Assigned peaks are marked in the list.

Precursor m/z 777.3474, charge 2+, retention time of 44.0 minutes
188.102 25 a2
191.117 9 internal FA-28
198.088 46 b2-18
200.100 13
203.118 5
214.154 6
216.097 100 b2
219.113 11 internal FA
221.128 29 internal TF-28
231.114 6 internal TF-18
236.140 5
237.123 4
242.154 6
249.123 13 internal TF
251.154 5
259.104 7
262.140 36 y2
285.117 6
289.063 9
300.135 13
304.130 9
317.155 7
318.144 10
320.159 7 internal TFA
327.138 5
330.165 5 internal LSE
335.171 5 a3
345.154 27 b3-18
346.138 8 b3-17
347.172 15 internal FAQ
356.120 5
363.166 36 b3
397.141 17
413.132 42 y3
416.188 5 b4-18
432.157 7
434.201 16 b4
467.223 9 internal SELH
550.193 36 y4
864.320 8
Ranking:
* NTFAQLSELHC[Trioxidation]DK	75%
Measured neutral mass: 1552.680 Da

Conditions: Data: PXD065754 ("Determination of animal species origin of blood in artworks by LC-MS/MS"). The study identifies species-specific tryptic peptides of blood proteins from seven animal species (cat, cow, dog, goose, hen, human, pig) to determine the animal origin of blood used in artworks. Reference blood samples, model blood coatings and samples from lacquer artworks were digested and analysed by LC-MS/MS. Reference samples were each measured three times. The sample: extract: tryptic peptide digest. Enzyme used for proteolysis: trypsin. The data come from timsTOF HT.